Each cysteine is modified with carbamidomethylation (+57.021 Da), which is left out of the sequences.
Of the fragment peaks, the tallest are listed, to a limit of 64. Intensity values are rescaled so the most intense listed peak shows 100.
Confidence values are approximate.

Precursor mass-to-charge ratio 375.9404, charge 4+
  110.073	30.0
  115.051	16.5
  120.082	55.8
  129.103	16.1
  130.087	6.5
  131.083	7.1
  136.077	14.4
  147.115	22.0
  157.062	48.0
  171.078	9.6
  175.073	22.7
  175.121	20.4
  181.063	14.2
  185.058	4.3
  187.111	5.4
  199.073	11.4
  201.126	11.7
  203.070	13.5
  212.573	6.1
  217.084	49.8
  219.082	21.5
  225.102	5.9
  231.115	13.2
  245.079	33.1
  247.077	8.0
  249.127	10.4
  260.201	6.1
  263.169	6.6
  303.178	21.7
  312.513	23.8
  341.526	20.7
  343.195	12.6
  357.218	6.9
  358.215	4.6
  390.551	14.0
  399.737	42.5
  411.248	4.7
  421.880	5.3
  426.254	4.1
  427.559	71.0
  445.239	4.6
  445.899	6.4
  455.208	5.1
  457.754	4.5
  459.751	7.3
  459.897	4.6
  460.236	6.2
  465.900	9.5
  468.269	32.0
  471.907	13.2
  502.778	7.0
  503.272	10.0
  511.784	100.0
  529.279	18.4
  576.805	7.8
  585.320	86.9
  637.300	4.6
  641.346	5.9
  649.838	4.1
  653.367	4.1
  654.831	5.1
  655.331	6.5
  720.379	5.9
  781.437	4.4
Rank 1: SDEFSHLRPEQR
P(correct): 99%
Modifications: none | Chemical formula: C63H97N21O22 | Theoretical neutral mass: 1499.7117 Da | Cleavages seen: 10 of 11 | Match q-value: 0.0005 | Precursor neutral mass: 1499.732 Da | Peptide ends: one end was not made by the enzyme | Order not fixed by the main ion series: P9-E10
Interpreted peaks: 110.073 H immonium, 120.082 F immonium, 175.073 a2, 175.121 y1, 185.058 b2-18, 203.070 b2, 217.084 DE-28 internal, 225.102 SH internal, 245.079 DE internal, 303.178 y2, 312.513 y7^3+, 341.526 y8^3+, 343.195 y5^2+, 390.551 y9^3+, 399.737 y6^2+, 459.751 y7-17^2+, 468.269 y7^2+, 471.907 y11^3+, 502.778 y8-18^2+, 503.272 y8-17^2+, 511.784 y8^2+, 529.279 y4, 576.805 y9-17^2+, 585.320 y9^2+, 649.838 y10^2+, 781.437 y6-17

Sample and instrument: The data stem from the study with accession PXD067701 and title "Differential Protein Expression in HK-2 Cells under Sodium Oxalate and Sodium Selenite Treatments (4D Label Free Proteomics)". Species: Homo sapiens. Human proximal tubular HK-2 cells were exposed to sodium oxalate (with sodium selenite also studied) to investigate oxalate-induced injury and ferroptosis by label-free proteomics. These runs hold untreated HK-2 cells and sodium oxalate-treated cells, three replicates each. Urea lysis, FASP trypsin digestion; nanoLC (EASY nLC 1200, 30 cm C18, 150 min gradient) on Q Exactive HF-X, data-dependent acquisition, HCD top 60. Conditions of this sample: strain: HK-2; material: cells. Protease used: trypsin. MS2 fragmentation method: HCD.